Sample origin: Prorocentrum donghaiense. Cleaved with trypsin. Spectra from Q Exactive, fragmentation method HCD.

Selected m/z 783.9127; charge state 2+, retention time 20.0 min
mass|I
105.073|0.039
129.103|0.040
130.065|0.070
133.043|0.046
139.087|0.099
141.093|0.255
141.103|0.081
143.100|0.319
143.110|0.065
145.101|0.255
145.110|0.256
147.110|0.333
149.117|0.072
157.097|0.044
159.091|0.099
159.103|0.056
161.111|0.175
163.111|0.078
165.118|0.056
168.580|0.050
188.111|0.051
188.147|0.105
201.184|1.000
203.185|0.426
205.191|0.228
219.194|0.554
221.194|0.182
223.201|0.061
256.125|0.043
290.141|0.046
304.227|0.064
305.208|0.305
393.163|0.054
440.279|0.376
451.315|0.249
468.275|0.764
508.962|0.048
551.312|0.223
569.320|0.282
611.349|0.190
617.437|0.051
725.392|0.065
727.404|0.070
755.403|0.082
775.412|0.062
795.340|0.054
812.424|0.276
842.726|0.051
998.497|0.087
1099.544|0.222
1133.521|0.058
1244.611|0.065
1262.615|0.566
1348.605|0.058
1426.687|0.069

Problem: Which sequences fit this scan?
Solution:
* [iTRAQ8plex]-YTWSNC[Carbamidomethyl]K[iTRAQ8plex] 99%

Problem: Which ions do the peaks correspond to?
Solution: 468.275 (b1), 440.279 (a1), 569.320 (b2), 812.424 (y4), 451.315 (y1), 551.312 (b2-H2O), 1099.544 (y6), 611.349 (y2), 159.091 (imm. W), 998.497 (y5), 755.403 (b3), 727.404 (a3), 725.392 (y3), 775.412 (precursor-NH3²⁺), 133.043 (imm. C(cam))

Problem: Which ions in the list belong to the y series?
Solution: y1, y2, y3, y4, y5 and y6.